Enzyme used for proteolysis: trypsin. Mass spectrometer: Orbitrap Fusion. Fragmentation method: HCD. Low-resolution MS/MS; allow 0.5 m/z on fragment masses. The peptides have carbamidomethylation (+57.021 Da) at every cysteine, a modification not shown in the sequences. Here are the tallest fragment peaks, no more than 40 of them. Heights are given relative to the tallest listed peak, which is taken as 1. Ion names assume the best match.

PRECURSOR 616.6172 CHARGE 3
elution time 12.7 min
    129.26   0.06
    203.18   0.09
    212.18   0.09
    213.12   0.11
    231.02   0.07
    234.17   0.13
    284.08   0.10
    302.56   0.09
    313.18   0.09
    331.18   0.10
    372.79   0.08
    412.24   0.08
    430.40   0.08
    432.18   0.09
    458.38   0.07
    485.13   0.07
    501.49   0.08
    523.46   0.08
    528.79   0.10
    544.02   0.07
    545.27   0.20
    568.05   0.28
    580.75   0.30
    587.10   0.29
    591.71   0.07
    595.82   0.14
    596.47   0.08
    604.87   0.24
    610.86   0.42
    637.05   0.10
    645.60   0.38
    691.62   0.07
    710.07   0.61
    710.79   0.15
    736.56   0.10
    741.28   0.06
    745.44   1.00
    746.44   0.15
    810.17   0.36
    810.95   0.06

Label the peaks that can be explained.
234.17 y2 | 302.56 y6++ | 432.18 y9++ | 545.27 y11++ | 580.75 y12++ | 645.60 y13++ | 710.07 y14++ | 745.44 y15++ | 810.17 y16++ | 736.56 y15-H2O++ | 212.18 b3-H2O | 412.24 b5-H2O | 741.28 b8-H2O | 331.18 a4 | 610.86 precursor-H2O+++

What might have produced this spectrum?
AGTEAEEAARGNSPSGESK
P(correct): 0.99

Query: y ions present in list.
y2, y6, y9, y11, y12, y13, y14, y15 and y16.

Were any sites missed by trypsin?
1, after R10.